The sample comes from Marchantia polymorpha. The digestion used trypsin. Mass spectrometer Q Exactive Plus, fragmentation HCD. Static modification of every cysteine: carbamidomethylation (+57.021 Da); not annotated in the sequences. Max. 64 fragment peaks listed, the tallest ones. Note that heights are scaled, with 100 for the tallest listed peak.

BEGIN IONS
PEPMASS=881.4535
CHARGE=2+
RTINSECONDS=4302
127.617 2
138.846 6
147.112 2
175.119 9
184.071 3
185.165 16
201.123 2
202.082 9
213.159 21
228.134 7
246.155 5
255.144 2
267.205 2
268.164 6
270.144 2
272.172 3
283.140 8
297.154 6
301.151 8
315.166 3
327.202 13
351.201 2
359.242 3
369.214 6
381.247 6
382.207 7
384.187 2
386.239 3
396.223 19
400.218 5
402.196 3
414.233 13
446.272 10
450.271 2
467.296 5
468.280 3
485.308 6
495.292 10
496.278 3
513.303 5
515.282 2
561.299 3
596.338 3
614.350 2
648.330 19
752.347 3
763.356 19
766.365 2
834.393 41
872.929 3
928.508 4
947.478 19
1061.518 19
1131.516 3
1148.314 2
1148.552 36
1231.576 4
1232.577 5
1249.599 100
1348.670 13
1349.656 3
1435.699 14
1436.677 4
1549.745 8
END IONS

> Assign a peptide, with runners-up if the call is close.
VLNSVTSNLADSDSLAR - 99%

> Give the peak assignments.
y12 (1249.599) | y8 (834.393) | y11 (1148.552) | b2 (213.159) | y7 (763.356) | b4-H2O (396.223) | y10 (1061.518) | y6 (648.330) | y9 (947.478) | a2 (185.165) | y14 (1435.699) | b3 (327.202) | y13 (1348.670) | b4 (414.233) | y4 (446.272) | b5-H2O (495.292) | y1 (175.119) | internal NS (202.082) | y15 (1549.745) | internal NSV-H2O (283.140) | internal NSV (301.151) | internal LN (228.134) | a5 (485.308) | internal LNS-H2O (297.154) | y12-NH3 (1232.577) | b5 (513.303) | y2 (246.155) | b9 (928.508) | a4 (386.239) | internal LNS (315.166) | y11-NH3 (1131.516) | parent-NH3(2+) (872.929) | y5 (561.299) | b5-NH3 (496.278) | internal NS-H2O (184.071) | internal NSVT (402.196) | b6-H2O (596.338) | y3 (359.242) | b6 (614.350) | internal VT (201.123) | y15-H2O(2+) (766.365)

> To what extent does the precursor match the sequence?
Theoretical m/z 881.4525; mass error +1.1 ppm.

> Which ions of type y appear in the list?
y1, y2, y3, y4, y5, y6, y7, y8, y9, y10, y11, y12, y13, y14 and y15.

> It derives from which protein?
Peptidase M16 C-terminal domain-containing protein (Mp_7g09700, A0AAF6BXV2), residues 597 to 613; number of other genes with the same peptide: 1.